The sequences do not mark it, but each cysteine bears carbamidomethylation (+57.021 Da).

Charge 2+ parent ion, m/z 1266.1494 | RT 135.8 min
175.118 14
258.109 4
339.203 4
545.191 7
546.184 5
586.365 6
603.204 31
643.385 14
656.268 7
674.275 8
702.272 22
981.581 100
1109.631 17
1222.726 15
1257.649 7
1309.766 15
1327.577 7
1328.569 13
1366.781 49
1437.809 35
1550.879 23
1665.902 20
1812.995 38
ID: QGFDDGVFDLAGSLQPQLGGGILAR
Reliability: almost certain, 99%
Mods: none; Elemental formula: C112H175N31O36; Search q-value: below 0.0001; Source protein: YCII-related domain-containing protein (SPO1901, Q5LS68); Location: 28-52; Taxon: Ruegeria pomeroyi; Neutral mass: 2530.284 Da
Marked peaks: 175.118 -> y1, 586.365 -> y6, 643.385 -> y7, 981.581 -> y10, 1109.631 -> y11, 1222.726 -> y12, 1309.766 -> y13, 1366.781 -> y14, 1437.809 -> y15, 1550.879 -> y16, 1665.902 -> y17, 1812.995 -> y18, 545.191 -> b5-H2O, 546.184 -> b5-NH3, 603.204 -> b6-NH3, 702.272 -> b7-NH3, 1257.649 -> precursor-NH3++, 339.203 -> int. LQP

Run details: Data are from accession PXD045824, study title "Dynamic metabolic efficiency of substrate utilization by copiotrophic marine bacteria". Species listed for the study: Alteromonas macleodii and Ruegeria pomeroyi DSS-3. Recorded for this sample: strain: DSS-3; material: cells; medium: acetate. The peptides result from digestion with trypsin. Spectra from Orbitrap Fusion.